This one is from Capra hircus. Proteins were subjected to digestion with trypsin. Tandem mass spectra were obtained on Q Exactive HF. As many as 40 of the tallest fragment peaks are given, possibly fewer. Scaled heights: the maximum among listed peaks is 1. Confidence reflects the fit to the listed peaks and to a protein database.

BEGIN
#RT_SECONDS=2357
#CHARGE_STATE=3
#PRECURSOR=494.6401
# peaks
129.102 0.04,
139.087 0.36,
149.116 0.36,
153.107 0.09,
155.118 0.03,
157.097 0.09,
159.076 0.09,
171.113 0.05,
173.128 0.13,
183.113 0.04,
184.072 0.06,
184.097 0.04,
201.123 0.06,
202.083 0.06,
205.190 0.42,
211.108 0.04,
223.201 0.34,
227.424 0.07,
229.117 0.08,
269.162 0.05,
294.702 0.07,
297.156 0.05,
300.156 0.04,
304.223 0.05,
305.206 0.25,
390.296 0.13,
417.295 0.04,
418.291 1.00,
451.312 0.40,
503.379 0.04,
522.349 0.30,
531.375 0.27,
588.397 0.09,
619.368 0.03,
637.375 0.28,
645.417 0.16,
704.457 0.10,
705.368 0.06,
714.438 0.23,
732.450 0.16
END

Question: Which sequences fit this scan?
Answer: {"[iTRAQ8plex]-IIGGSLDAK[iTRAQ8plex]": "confident"}

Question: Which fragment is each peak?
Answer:
m/z 173.128: internal SL-CO
m/z 183.113: internal SL-H2O
m/z 201.123: internal SL
m/z 229.117: internal LD
m/z 390.296: a1
m/z 418.291: b1
m/z 451.312: y1
m/z 503.379: a2
m/z 522.349: y2
m/z 531.375: b2
m/z 588.397: b3
m/z 619.368: y3-H2O
m/z 637.375: y3
m/z 645.417: b4
m/z 704.457: a5
m/z 714.438: b5-H2O
m/z 732.450: b5

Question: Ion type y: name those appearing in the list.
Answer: y1, y2 and y3.

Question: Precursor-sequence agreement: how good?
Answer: Error -6.1 ppm vs. calculated m/z 494.6431.